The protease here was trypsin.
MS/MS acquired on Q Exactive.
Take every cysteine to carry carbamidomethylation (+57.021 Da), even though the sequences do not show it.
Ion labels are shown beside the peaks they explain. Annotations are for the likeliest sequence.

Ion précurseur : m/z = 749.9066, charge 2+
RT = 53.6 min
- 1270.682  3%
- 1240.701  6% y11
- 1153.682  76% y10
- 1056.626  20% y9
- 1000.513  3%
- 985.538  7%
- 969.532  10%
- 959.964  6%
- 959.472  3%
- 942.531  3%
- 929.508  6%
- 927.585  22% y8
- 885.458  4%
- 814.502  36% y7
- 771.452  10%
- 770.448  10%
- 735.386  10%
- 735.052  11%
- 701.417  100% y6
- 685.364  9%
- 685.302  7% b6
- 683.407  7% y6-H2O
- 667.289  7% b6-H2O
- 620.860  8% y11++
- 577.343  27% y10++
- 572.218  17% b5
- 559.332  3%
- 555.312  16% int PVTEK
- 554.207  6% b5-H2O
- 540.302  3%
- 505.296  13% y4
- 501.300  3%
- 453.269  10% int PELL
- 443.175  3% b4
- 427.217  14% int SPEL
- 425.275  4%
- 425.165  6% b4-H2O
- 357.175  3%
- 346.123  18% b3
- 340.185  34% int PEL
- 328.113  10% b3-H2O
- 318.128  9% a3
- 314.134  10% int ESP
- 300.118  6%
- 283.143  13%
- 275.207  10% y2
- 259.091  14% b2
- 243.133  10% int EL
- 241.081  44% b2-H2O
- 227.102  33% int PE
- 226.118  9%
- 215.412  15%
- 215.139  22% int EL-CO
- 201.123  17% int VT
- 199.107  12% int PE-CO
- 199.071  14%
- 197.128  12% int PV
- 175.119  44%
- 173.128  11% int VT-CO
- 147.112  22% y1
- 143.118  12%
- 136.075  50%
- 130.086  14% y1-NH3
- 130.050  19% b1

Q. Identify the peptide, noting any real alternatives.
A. [Acetyl]-SESPELLPVTEKK, 99%